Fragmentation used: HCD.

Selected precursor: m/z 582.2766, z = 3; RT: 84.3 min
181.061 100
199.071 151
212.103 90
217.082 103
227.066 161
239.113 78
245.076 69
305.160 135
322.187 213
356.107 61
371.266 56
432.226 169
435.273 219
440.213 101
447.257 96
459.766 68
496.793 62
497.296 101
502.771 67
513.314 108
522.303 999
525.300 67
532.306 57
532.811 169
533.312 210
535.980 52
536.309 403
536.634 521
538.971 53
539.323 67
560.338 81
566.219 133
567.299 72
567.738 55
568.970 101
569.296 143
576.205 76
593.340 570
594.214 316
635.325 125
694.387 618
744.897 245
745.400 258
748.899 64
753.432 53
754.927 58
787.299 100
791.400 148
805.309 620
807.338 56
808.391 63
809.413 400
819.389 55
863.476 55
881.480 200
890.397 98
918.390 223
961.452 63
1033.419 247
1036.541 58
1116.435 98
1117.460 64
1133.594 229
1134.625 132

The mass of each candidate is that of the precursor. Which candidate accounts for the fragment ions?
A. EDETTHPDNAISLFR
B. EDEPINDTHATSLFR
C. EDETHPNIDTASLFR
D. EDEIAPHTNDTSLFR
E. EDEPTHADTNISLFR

C = EDETHPNIDTASLFR. Ion matches (b and y): 6 for A, 6 for B, 11 for C, 5 for D and 6 for E.

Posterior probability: 0.99
Assigned peaks: y4 at 522.303, b7-H2O at 805.309, y6 at 694.387, y5 at 593.340, y7 at 809.413, b5-H2O at 594.214, b9-H2O at 1033.419, y10 at 1133.594, b8-H2O at 918.390, y3 at 435.273, y2 at 322.187, b2-H2O at 227.066, y7-H2O at 791.400, y2-NH3 at 305.160, a2 at 217.082, internal PNID at 440.213, internal PN at 212.103, internal TH at 239.113, y10 2+ at 567.299, b2 at 245.076, y14 2+ at 808.391, b3-H2O at 356.107, y9 at 1036.541, b10-H2O 2+ at 567.738